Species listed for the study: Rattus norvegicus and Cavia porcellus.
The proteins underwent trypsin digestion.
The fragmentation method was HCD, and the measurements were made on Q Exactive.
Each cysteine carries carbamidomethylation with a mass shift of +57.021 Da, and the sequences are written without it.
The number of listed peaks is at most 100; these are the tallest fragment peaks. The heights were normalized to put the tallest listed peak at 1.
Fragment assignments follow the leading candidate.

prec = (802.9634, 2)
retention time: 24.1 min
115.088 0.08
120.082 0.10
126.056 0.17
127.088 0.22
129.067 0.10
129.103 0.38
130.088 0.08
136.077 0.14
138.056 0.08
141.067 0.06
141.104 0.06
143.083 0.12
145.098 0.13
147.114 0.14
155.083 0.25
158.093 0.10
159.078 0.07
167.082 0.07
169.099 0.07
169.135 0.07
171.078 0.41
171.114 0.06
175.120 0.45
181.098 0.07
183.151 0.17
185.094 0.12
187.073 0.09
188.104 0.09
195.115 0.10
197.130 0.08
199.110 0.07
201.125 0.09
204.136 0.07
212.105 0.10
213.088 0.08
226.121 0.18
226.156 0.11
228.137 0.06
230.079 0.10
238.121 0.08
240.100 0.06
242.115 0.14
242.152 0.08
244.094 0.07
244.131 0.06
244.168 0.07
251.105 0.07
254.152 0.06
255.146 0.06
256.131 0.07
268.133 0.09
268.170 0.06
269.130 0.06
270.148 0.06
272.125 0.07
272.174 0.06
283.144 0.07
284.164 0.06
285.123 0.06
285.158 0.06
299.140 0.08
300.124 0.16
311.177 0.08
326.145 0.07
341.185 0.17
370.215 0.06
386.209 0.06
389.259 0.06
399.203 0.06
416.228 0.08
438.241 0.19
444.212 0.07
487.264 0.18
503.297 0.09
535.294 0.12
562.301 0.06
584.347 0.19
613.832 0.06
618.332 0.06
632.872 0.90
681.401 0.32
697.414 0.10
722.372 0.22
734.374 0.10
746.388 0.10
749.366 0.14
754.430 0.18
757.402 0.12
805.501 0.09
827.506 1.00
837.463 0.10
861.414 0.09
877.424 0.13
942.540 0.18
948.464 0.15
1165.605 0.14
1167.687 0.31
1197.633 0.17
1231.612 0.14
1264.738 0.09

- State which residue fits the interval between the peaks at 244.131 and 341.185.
  A difference of 97.054 is observed; it matches proline (P), residue mass 97.053.

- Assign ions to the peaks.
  [(827.506, "y7"), (632.872, "y11++"), (175.120, "y1"), (681.401, "y12++"), (1167.687, "y10"), (438.241, "b4"), (584.347, "y10++"), (226.121, "b2-H2O"), (942.540, "y8"), (341.185, "b3"), (535.294, "b5"), (158.093, "y1-NH3"), (1264.738, "y11"), (244.131, "b2"), (389.259, "y3")]

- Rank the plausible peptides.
  KDPPPKDPVIETIR
Match probability: 99%